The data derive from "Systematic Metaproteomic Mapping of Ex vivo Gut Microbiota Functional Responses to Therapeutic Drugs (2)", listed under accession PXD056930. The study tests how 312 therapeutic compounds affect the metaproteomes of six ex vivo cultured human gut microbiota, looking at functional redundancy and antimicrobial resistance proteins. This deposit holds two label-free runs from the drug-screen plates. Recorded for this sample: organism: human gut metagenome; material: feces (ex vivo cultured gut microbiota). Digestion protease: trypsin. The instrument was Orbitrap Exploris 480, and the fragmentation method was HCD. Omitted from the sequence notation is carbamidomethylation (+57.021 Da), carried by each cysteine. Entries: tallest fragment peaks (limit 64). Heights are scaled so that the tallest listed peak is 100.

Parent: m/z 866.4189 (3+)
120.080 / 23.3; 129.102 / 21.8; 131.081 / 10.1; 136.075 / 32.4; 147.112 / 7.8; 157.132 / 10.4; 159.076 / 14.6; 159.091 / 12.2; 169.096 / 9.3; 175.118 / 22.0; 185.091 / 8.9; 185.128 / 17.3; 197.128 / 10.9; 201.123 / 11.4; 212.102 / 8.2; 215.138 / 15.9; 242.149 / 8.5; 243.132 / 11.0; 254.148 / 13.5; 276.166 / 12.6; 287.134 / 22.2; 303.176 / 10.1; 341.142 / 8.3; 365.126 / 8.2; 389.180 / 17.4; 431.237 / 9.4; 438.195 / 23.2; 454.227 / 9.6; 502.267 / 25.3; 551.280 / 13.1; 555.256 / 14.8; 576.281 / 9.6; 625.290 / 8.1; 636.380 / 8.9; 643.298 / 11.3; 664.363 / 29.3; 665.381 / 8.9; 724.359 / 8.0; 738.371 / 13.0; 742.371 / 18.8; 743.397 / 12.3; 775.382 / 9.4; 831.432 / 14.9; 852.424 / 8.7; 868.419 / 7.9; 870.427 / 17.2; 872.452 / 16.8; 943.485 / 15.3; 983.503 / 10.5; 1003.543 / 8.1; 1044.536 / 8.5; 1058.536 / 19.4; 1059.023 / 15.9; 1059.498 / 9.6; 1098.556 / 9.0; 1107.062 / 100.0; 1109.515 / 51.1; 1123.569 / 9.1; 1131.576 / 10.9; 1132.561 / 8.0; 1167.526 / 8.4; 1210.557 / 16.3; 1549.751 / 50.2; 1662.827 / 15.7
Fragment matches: 175.118 y1 +R; 303.176 y3 +GA; 431.237 y4 +Q; 502.267 y5 +A; 872.452 y8 +EQL; 943.485 y9 +A; 1044.536 y10 +T; 1131.576 y11 +S; 243.132 b2 +EL; 1167.526 b11; 215.138 a2; 120.080 imm. F
Ranking:
* ELAAFSQFGSELDASTAEQLAQGAR, 0.90
Calculated mass: 2596.2405 Da
Explained intensity: 17%
Bonds covered: 10 of 24
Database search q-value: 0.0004
Measured neutral mass: 2596.235 Da
Stretches of unproven order: E1-L2, A3-E11, L12-A14, E18-L20, G23-A24